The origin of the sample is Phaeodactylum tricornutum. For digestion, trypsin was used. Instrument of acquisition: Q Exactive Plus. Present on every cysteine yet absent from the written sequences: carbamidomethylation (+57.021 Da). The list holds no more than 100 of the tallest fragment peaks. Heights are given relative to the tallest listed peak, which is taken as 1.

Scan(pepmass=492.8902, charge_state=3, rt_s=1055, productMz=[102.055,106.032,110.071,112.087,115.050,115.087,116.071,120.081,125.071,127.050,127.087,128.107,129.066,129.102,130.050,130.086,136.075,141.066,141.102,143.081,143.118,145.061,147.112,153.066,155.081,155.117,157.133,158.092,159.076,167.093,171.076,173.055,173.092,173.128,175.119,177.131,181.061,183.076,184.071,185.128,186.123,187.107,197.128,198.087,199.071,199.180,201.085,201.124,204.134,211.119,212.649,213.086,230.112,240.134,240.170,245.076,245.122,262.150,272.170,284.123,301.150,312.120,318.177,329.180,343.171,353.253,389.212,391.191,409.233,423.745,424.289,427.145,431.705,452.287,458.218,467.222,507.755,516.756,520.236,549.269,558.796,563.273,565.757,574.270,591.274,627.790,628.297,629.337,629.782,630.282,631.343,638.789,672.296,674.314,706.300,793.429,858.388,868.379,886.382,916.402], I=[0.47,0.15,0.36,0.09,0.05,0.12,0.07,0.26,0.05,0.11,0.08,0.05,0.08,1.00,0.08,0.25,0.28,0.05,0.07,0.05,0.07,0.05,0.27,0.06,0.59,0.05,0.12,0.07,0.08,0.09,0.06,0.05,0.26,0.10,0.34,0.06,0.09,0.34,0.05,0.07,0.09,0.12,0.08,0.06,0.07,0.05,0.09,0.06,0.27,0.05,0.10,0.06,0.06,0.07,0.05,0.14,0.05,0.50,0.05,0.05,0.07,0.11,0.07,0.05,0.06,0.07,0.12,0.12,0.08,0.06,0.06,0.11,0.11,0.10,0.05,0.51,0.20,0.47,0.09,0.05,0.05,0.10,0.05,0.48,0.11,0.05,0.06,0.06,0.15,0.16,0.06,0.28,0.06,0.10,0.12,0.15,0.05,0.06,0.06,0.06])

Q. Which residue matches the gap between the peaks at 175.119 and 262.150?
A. The gap is 87.031, which matches serine (S), residue mass 87.032.

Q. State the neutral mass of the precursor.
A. From (m/z − 1.00728) × 3 we get 1475.649 Da.

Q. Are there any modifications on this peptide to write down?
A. Modifications to report: none.

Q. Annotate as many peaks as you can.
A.
  175.12 y1+ +R
  262.15 y2+ +S
  391.19 y3+ +E
  520.24 y4+ +E
  591.27 y5+ +A
  706.30 y6+ +D
  431.71 y7++ +R
  467.22 y8++ +A
  516.76 y9++ +V
  574.27 y10++ +D
  638.79 y11++ +E
  674.31 y12++ +A
  201.09 b2+ +EA
  886.38 b8+
  158.09 y1-NH3+
  245.12 y2-NH3+
  916.40 y8-NH3+
  458.22 y8-H2O++
  507.76 y9-H2O++
  565.76 y10-NH3++
  629.78 y11-H2O++
  630.28 y11-NH3++
  183.08 b2-H2O+
  312.12 b3-H2O+
  427.15 b4-H2O+
  868.38 b8-H2O+
  102.06 a1+
  173.09 a2+
  858.39 a8+
  245.08 int. ED
  343.17 int. ARD
  112.09 R-NH3 immonium

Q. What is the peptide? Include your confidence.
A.
- EAEDVARDAEESR	high, 99%

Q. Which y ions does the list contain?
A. y1, y2, y3, y4, y5, y6, y7, y8, y9, y10, y11 and y12.

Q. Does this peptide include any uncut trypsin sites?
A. The peptide has 1, after R7.

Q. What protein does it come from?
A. EH domain-containing protein (PHATRDRAFT_42442, B7FRA9), residues 793 to 805.

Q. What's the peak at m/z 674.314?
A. The peak at m/z 674.314 is assigned to y12++, which represents the last 12 residues (AEDVARDAEESR), charge 2+.